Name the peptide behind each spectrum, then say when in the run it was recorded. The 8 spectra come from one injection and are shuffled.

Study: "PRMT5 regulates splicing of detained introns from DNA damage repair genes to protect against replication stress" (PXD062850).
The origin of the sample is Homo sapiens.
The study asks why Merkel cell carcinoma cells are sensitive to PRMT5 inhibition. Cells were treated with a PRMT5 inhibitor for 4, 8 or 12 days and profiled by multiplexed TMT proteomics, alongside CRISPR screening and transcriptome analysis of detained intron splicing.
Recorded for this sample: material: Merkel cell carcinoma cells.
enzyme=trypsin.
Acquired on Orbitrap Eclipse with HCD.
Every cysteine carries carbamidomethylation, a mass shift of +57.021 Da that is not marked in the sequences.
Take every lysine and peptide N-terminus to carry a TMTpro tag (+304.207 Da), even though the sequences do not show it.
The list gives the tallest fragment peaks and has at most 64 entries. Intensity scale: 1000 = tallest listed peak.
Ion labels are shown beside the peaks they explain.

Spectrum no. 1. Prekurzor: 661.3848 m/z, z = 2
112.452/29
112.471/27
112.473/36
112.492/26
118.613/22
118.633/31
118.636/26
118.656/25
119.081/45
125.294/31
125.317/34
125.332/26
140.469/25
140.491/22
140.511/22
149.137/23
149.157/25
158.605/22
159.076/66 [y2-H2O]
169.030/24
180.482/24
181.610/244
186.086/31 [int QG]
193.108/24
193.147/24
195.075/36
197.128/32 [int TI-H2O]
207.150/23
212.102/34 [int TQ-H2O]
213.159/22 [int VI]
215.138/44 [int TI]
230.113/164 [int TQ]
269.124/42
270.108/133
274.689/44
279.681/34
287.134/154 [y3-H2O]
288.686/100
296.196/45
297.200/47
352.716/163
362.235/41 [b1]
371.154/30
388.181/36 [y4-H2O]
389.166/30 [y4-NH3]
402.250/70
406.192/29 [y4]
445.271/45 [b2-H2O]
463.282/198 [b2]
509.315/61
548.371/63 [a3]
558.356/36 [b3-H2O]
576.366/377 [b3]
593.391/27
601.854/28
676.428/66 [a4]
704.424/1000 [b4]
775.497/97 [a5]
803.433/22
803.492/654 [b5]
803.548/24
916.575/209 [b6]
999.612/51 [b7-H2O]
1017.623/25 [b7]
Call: GTIQVITQGT
Conf.: 99%
Other contenders: none close
RT (min): 24.6

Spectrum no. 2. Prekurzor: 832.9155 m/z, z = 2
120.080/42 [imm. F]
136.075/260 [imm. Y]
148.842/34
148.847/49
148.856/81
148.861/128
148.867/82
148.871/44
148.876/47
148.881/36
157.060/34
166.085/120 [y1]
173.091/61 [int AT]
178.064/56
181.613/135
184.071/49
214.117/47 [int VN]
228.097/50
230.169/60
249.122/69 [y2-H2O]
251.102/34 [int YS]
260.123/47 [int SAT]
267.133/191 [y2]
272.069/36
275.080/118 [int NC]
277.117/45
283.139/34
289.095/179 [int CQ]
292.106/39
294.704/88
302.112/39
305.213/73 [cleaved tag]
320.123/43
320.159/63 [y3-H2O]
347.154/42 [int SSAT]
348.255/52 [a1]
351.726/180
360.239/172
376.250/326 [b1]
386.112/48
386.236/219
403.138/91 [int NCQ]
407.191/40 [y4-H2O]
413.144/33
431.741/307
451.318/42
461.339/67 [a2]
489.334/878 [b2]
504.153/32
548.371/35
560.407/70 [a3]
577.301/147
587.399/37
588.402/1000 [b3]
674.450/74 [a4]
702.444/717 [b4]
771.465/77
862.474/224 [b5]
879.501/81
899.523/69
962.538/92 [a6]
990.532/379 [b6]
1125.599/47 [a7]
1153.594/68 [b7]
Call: ALVNCQYSSATF
Conf.: 99%
Other contenders: none close
RT (min): 34.7

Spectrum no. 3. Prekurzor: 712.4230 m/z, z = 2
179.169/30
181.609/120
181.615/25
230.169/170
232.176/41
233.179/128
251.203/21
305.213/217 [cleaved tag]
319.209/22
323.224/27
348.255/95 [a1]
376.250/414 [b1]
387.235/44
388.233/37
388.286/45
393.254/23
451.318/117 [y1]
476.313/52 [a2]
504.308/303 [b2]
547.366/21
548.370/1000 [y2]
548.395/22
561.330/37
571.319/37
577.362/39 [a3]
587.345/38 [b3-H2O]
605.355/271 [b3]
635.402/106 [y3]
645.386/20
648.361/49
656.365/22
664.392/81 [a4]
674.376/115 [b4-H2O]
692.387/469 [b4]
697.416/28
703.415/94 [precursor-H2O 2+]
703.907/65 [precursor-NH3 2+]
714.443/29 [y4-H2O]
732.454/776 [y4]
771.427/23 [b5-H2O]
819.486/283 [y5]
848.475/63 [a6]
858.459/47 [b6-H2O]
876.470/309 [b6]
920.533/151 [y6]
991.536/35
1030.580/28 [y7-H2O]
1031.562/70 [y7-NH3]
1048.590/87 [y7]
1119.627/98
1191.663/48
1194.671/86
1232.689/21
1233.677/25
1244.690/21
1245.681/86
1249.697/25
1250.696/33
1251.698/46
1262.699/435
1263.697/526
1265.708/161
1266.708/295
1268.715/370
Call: AQTSPSPK
Conf.: 99%
Other contenders: none close
RT (min): 7.6

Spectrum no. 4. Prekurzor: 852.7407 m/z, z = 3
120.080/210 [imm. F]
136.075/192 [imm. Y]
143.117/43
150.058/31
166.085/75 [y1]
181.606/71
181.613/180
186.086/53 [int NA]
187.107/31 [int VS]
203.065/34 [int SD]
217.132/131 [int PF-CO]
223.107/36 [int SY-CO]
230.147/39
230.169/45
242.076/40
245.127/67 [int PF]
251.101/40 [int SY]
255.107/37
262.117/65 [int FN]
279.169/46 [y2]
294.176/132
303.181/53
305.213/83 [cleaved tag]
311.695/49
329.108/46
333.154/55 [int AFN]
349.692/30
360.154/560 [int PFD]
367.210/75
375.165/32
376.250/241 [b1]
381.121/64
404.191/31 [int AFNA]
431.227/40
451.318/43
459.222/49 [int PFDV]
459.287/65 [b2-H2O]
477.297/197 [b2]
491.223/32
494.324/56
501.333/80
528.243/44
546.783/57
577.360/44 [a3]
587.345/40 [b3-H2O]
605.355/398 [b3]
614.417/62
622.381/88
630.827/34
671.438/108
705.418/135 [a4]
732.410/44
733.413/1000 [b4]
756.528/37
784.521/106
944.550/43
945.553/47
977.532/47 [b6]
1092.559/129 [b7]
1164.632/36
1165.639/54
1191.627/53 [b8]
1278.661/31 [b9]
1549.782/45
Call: ATQQPFDVSAFNASYSDSGLF
Conf.: 99%
Other contenders: none close
RT (min): 78.0

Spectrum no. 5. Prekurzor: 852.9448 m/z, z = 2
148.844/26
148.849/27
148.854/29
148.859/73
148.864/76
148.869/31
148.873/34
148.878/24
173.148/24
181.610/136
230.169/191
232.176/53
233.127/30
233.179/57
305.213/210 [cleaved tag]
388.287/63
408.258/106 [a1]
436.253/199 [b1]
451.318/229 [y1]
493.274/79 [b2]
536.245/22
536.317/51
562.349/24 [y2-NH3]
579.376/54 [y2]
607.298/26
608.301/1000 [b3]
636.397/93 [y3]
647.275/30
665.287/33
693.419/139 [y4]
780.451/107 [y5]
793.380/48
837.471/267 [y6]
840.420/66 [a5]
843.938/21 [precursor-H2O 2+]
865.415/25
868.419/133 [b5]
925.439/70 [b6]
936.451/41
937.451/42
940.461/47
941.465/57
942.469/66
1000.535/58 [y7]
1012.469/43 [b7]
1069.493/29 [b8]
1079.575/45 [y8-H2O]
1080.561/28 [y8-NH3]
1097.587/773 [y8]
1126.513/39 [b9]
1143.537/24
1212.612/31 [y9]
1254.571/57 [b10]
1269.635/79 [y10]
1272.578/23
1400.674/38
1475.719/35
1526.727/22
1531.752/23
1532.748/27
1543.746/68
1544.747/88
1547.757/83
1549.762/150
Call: MGDPYGSGGQK
Conf.: 99%
Other contenders: none close
RT (min): 10.5

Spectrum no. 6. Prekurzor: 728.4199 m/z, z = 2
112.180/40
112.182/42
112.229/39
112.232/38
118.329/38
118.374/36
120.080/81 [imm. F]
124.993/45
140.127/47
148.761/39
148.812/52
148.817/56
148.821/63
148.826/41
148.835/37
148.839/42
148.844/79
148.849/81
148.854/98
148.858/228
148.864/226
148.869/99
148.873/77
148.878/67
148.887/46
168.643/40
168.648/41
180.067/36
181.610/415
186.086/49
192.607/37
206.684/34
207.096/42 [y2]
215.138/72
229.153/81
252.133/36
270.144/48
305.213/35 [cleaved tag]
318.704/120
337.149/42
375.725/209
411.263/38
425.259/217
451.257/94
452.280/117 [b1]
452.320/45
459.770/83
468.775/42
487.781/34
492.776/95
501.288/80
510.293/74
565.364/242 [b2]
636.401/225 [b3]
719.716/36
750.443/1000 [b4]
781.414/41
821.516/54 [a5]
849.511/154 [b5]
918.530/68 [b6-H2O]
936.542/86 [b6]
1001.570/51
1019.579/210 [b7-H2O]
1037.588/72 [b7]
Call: FLANVSTVLTS
Conf.: 99%
Other contenders: none close
RT (min): 76.5

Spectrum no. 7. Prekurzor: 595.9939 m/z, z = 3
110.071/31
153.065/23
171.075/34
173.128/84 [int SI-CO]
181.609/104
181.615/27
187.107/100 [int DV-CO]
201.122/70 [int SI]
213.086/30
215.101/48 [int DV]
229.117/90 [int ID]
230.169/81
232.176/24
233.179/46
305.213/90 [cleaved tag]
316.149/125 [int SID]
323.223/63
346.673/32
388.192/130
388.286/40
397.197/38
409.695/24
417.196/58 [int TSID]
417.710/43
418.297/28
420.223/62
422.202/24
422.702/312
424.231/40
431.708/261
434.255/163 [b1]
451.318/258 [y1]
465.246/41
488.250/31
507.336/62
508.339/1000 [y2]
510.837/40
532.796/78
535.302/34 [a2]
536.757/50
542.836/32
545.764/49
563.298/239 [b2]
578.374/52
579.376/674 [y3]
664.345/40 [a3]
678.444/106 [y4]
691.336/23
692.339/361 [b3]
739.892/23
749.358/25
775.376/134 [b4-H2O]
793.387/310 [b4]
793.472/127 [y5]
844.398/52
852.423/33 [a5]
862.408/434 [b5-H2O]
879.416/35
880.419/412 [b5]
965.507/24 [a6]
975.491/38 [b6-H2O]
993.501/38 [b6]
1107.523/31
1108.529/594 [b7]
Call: EEETSIDVAGK
Conf.: 99%
Other contenders: none close
RT (min): 15.0

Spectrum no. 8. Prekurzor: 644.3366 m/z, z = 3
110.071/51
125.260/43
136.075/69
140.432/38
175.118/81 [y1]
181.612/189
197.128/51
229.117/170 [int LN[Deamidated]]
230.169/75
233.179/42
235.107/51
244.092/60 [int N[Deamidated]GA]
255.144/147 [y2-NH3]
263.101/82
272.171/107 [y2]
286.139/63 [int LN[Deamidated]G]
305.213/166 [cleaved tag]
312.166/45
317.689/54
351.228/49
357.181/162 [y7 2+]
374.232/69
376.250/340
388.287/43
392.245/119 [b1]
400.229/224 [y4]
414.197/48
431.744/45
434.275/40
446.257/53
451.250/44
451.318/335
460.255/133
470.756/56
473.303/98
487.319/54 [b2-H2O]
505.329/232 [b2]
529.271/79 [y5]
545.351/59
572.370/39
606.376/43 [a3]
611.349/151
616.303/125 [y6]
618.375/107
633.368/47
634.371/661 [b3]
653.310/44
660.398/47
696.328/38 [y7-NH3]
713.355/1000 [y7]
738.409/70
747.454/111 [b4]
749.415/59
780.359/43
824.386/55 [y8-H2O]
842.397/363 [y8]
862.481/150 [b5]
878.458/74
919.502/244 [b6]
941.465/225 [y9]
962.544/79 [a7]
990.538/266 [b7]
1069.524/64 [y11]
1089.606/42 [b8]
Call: SLELN[Deamidated]GAVEPSEGAPR
Conf.: 99%
Other contenders: none close
RT (min): 24.2